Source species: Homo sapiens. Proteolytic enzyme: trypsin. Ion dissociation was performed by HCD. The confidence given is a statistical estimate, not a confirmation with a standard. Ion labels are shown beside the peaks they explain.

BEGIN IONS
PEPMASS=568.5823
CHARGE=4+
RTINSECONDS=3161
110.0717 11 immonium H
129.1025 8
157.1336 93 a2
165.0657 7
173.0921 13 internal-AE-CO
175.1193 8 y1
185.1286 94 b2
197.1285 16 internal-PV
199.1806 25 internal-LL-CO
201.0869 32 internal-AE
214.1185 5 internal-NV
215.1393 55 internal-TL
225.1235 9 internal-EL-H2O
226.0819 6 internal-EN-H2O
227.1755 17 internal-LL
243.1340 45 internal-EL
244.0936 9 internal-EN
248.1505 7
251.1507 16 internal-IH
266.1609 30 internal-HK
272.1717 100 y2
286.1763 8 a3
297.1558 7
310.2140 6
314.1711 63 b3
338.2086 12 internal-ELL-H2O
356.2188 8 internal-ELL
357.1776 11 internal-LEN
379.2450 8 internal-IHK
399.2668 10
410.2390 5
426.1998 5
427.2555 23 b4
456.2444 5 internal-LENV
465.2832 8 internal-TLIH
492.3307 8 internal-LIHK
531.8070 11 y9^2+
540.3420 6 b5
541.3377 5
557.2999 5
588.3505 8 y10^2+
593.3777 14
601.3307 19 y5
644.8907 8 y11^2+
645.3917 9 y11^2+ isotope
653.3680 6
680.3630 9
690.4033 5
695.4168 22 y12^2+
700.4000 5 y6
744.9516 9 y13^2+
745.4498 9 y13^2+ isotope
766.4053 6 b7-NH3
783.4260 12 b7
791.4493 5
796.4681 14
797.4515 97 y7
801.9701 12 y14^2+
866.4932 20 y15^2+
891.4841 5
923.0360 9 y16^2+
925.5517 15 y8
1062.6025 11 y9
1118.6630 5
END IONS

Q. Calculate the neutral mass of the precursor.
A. Subtract 1.00728 from the m/z and multiply the result by 4: 2270.300 Da.

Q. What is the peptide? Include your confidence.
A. IAELLENVTLIHKPVSLQ[+0.9840]PR, probability 0.99